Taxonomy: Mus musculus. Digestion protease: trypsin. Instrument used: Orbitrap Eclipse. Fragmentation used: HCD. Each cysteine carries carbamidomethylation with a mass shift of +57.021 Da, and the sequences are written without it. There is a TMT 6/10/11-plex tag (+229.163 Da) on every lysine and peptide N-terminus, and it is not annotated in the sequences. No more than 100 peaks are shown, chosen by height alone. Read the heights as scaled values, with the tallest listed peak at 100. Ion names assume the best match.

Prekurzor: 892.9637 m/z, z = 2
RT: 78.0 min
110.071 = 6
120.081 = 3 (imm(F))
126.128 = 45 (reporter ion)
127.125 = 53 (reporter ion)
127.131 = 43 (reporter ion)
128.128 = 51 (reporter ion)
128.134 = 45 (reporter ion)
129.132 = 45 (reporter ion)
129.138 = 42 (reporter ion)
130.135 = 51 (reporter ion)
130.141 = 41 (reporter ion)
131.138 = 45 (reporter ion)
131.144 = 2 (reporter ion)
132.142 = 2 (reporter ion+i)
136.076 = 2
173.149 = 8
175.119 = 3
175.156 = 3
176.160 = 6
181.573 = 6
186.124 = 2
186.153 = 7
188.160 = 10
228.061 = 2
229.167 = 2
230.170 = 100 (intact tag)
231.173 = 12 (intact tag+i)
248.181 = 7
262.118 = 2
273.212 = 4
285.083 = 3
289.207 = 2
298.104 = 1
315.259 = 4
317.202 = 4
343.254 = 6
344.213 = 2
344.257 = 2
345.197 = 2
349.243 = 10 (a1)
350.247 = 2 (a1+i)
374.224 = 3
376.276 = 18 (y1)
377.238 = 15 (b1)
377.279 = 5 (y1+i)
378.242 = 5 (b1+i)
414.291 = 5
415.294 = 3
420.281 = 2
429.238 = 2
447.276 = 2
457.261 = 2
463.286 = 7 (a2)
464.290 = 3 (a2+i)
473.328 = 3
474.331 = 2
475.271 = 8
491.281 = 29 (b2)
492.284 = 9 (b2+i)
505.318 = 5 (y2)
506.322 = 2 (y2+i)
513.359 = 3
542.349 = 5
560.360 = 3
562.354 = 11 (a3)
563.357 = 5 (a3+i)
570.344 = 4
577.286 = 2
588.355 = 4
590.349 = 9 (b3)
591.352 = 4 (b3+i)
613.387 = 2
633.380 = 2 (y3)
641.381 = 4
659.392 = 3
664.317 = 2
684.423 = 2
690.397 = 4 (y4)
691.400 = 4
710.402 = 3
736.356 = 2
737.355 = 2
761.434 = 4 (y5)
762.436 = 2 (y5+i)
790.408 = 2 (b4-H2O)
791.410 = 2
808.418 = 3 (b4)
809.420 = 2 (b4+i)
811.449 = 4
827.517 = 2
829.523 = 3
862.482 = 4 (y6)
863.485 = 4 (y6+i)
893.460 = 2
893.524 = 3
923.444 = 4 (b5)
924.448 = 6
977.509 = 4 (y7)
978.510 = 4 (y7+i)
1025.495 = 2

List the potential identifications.
FNVW(diox)DTAGQEK
Match probability: 90%

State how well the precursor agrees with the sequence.
Computed m/z 892.9646, giving -1.0 ppm error.

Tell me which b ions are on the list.
b1, b2, b3, b4 and b5.

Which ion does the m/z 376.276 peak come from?
The identity of the m/z 376.276 peak is y1: the last residue (K), charge 1+.

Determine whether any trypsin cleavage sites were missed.
Count: 0.